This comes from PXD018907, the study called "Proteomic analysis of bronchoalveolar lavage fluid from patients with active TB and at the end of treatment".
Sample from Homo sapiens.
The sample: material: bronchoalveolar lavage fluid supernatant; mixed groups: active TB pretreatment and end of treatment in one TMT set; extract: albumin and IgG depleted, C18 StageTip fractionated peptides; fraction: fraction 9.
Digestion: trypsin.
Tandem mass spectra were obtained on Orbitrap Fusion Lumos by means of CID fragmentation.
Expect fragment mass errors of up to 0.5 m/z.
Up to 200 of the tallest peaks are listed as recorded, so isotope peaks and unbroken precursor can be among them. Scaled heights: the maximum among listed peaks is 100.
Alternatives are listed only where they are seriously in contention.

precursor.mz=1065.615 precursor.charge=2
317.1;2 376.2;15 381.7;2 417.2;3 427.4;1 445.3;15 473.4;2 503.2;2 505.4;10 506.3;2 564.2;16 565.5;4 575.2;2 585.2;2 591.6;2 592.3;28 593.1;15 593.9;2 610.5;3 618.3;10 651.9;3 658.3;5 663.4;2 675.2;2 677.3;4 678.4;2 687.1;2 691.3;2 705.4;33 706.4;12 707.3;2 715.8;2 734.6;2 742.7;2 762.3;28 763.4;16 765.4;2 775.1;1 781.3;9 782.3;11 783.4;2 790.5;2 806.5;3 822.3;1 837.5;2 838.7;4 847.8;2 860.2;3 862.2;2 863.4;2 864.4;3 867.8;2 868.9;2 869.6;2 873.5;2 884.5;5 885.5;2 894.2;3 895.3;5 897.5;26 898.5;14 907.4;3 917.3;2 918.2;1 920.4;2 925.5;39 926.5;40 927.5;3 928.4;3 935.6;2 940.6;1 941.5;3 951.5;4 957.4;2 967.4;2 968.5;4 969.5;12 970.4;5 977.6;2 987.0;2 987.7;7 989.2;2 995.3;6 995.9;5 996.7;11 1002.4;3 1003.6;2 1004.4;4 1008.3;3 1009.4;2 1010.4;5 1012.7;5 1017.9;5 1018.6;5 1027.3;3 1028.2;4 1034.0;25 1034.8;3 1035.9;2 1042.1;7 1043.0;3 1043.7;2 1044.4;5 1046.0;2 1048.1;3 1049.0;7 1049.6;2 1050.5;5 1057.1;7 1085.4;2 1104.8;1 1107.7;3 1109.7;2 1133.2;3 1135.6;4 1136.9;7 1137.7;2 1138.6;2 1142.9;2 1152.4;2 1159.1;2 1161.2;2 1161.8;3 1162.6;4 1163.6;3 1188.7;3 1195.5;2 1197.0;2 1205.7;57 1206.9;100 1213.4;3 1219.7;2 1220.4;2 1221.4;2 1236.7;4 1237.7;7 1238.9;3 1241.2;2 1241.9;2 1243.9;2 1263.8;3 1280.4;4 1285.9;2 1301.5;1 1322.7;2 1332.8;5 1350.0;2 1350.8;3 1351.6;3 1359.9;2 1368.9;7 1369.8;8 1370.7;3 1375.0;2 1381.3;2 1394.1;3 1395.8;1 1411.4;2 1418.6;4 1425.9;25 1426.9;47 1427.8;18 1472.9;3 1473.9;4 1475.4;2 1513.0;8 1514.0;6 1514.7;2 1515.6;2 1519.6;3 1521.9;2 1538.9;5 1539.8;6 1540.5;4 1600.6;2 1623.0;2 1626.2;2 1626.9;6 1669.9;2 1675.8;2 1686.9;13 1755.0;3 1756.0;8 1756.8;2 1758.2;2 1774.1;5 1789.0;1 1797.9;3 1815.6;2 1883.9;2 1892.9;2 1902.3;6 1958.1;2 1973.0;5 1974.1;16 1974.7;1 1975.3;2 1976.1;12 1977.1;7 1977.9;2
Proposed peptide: [+229.1629]-SQFIGYPITLYLEK[+229.1629], uncertain, 50%; [+229.1629]-SQFLGYPITLYLEK[+229.1629], uncertain, 50%
Leucine and isoleucine cannot be told apart here.
Interpreted peaks (best match):
ion	m/z
b1	317.1
y1	376.2
a2	417.2
b2	445.3
y2	505.4
y2 M+1	506.3
a3	564.2
b3	592.3
y3	618.3
b4	705.4
b4 M+1	706.4
b5	762.3
b5 M+1	763.4
y4	781.3
a6	897.5
b6	925.5
b7-H2O	1004.4
b8	1135.6
y8-NH3	1188.7
y8	1205.7
b9	1236.7
y9-H2O	1350.8
y9-H2O M+1	1351.6
y10	1425.9
b11	1513.0
b11 M+1	1514.0
y11	1538.9
b13	1755.0